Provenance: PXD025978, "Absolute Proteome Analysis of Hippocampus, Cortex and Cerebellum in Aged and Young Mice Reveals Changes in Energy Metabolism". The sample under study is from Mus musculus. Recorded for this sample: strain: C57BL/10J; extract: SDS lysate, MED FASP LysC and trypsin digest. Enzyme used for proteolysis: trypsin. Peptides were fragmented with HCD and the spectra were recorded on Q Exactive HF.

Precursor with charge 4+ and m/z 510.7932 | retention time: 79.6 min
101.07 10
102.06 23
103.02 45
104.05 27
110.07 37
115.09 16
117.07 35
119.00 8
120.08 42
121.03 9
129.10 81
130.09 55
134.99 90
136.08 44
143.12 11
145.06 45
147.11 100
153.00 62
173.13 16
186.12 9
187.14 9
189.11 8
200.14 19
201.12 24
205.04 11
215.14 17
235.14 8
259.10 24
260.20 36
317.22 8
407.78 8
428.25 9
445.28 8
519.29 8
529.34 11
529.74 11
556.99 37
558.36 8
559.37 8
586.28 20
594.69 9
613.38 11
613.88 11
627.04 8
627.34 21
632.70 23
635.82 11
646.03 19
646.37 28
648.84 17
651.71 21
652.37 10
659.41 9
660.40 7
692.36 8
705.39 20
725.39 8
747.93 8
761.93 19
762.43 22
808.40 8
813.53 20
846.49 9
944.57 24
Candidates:
* SGNITARDPAIMGLRNILK (confidence 99%)
Modified residues: none
Precursor mass error: +6.2 ppm
Cleavages seen: 11 of 18
Observed mass: 2039.144 Da
Order taken from the database: T5-D8, P9-A10, G13-N16
Ions assigned:
- 147.11: y1
- 129.10: y1-H2O
- 130.09: y1-NH3
- 145.06: b2
- 556.99: y15^3+
- 260.20: y2
- 117.07: a2
- 104.05: imm(M)
- 944.57: y8
- 259.10: b3
- 632.70: y17^3+
- 651.71: y18^3+
- 813.53: y7
- 613.88: y11^2+ iso1
- 613.38: y11^2+
- 529.34: y9^2+
- 187.14: y3^2+
- 594.69: y16^3+